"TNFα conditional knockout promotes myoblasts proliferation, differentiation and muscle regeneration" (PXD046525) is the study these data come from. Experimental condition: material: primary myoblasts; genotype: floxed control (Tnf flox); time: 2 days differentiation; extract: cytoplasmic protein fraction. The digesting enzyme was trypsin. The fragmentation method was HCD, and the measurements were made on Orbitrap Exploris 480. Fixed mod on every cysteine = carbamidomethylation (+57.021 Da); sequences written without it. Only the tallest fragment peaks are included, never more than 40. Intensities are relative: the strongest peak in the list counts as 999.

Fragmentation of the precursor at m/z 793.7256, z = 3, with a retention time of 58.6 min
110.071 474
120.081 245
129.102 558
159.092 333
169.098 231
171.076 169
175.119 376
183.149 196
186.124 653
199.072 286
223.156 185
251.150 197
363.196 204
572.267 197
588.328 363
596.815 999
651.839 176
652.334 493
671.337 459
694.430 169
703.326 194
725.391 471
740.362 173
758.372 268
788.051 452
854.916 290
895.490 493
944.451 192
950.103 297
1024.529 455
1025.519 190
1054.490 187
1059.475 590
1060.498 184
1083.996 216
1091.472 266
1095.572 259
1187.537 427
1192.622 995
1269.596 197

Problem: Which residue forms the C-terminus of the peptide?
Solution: Residue: arginine (R).

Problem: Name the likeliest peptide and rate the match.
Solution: KENAEVSWDQPAEGLHNWIR
Conf.: 99%

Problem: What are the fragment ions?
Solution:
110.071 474 imm. H
120.081 245 ?
129.102 558 ?
159.092 333 imm. W
169.098 231 internal PA
171.076 169 ?
175.119 376 y1
183.149 196 ?
186.124 653 ?
199.072 286 ?
223.156 185 internal LH-CO
251.150 197 internal LH
363.196 204 y5²⁺
572.267 197 b5
588.328 363 y4
596.815 999 y10²⁺
651.839 176 y11-H2O²⁺
652.334 493 y11-NH3²⁺
671.337 459 b6
694.430 169 ?
703.326 194 ?
725.391 471 y5
740.362 173 b7-H2O
758.372 268 b7
788.051 452 precursor-NH3³⁺
854.916 290 y14²⁺
895.490 493 y7
944.451 192 b8
950.103 297 ?
1024.529 455 y8
1025.519 190 ?
1054.490 187 ?
1059.475 590 b9
1060.498 184 ?
1083.996 216 ?
1091.472 266 ?
1095.572 259 y9
1187.537 427 b10
1192.622 995 y10
1269.596 197 ?

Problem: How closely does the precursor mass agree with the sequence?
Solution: Since the calculated m/z is 793.7207, the error works out to +6.1 ppm.